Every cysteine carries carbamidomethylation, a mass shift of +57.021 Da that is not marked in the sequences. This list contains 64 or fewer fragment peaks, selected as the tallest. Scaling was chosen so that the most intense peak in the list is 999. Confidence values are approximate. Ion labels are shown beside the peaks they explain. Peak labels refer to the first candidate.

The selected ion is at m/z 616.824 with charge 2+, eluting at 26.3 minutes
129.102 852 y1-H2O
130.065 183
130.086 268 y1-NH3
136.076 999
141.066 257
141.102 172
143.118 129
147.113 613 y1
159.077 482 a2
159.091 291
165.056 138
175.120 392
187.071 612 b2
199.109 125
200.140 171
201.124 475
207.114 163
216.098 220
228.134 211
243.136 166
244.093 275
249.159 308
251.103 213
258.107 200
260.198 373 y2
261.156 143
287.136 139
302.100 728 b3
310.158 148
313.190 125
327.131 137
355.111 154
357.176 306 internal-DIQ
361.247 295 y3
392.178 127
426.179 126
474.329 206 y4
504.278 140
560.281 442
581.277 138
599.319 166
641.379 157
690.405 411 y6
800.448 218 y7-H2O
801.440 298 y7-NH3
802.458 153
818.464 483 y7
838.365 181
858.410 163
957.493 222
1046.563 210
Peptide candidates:
  GEDIQSEITLK 99%
Formula: C52H89N13O21
Calculated mass: 1231.6296 Da
Matched intensity: 43%
Cleavages seen: 8 of 10

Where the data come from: Sample details: organism: Plasmodium falciparum; strain: NF54; extract: streptavidin pull-down of biotinylated proteins; method: nanoLC-MS/MS Orbitrap Exploris 480 DDA positive mode. Digestion enzyme: trypsin. Fragmentation: HCD.